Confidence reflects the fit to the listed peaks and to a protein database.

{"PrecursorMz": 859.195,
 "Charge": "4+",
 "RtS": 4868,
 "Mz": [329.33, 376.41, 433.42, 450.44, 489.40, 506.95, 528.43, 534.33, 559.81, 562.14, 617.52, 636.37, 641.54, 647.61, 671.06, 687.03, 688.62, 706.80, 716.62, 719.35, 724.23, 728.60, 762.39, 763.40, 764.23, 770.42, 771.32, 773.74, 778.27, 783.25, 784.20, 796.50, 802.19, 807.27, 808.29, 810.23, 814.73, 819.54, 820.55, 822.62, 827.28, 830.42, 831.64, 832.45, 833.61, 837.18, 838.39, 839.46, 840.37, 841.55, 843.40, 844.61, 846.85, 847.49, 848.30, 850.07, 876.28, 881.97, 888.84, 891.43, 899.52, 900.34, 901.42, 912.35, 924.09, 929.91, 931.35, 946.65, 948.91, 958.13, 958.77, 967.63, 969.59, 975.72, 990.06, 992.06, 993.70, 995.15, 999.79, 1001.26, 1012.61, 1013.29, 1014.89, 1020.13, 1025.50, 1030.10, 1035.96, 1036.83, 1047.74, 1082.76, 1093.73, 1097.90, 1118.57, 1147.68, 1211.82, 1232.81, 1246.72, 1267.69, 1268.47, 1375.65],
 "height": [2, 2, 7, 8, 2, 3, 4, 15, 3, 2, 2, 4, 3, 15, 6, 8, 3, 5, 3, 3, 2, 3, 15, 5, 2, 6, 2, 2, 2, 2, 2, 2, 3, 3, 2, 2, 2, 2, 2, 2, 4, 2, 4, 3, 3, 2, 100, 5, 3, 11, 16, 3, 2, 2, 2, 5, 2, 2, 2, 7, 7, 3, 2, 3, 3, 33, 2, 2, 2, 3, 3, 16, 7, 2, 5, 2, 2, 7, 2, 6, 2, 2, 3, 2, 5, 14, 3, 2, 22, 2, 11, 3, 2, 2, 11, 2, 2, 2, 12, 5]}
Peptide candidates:
1) (tmt)-VAQLEAQC(mmts)QEPC(mmts)K(tmt)DTVQIHDITGK(tmt) (prob. 99%)
Calculated mass: 3432.7482 Da | Backbone bonds with an ion: 18 of 23 | Protein: Fibrinogen gamma chain (FGG, P02679) | Taxon: Homo sapiens | Measured neutral mass: 3432.751 Da | Order not shown by the fragments: A2-Q3, C8-Q9, P11-K13, T15-V16
Peaks accounted for: 376.41 y_1 +K(tmt), 433.42 y_2 +G, 534.33 y_3 +T, 647.61 y_4 +I, 762.39 y_5 +D, 899.52 y_6 +H, 1030.10 y_14^2, 687.03 y_14^3, 329.33 b_1 +(tmt)-V, 528.43 b_3 +AQ, 641.54 b_4 +L, 770.42 b_5 +E, 841.55 b_6 +A, 969.59 b_7 +Q, 1246.72 b_9 +C(mmts)Q, 1375.65 b_10 +E, 990.06 b_13^2 +PC(mmts)K(tmt), 1047.74 b_14^2 +D, 1147.68 b_16^2 +TV, 1211.82 b_17^2 +Q, 1268.47 b_18^2 +I, 929.91 b_20^3 +HD, 967.63 b_21^3 +I, 763.40 y_5 isotope, 771.32 b_5 isotope, 900.34 y_6 isotope

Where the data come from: Species sampled: Homo sapiens. Digestion enzyme: trypsin. Acquisition: CID on Orbitrap Fusion Lumos. Expect fragment mass errors of up to 0.5 m/z.